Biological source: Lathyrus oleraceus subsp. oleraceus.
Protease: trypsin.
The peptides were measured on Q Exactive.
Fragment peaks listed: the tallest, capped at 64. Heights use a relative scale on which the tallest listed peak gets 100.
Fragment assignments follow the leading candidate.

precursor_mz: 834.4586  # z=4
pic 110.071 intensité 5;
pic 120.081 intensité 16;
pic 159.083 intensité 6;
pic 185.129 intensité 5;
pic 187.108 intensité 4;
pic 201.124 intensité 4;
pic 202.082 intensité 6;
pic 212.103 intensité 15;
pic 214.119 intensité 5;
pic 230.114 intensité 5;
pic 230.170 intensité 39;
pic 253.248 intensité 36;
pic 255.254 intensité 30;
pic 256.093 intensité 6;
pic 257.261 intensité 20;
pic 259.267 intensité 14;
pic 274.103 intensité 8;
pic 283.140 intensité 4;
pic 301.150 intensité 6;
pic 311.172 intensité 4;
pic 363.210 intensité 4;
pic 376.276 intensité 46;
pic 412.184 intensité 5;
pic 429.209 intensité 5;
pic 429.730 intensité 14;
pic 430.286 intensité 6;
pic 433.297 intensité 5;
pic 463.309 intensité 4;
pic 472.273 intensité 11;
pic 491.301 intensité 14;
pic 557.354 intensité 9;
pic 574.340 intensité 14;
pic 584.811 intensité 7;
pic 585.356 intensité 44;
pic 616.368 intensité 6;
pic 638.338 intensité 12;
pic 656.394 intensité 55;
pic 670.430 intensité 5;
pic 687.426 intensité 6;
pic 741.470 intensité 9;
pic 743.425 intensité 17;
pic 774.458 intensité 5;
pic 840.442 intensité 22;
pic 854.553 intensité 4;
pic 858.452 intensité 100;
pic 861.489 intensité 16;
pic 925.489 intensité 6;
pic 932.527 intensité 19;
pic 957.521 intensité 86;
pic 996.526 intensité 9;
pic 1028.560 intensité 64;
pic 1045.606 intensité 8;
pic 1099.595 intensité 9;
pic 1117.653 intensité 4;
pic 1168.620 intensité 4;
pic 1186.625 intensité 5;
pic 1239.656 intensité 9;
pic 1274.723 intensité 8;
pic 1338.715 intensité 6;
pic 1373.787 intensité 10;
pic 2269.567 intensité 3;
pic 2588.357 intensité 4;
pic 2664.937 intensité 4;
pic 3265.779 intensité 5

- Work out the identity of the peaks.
  b7 (858.452); b8 (957.521); b9 (1028.560); b5 (656.394); y1 (376.276); b4 (585.356); intact tag (230.170); b7-H2O (840.442); y7-CH4SO (932.527); b6 (743.425); y6-CH4SO (861.489); internal AAS-H2O (212.103); y3-CH4SO (574.340); y2 (491.301); y3 (638.338); b3 (472.273); y12-CH4SO (1373.787); y7 (996.526); b10 (1099.595); b12-H2O (1239.656); internal ASD (274.103); y8-CH4SO (1045.606); y11-CH4SO (1274.723); y4-CH4SO (687.426); internal SN (202.082); internal ASD-H2O (256.093); y6 (925.489); internal SNV (301.150); y11 (1338.715); y5-CH4SO (774.458); internal AAS (230.114); b11 (1186.625); internal NV (214.119); internal IA (185.129); internal SL (201.124); internal SNV-H2O (283.140); b11-H2O (1168.620)

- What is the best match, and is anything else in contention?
  [TMT6plex]-NAGIASDVAASALVGASNVVGTAIASSLM[Oxidation]DK[TMT6plex] - 99%

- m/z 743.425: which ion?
  The peak at m/z 743.425 is assigned to b6, which represents the first 6 residues (NAGIAS), charge 1+.

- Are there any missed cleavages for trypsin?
  None.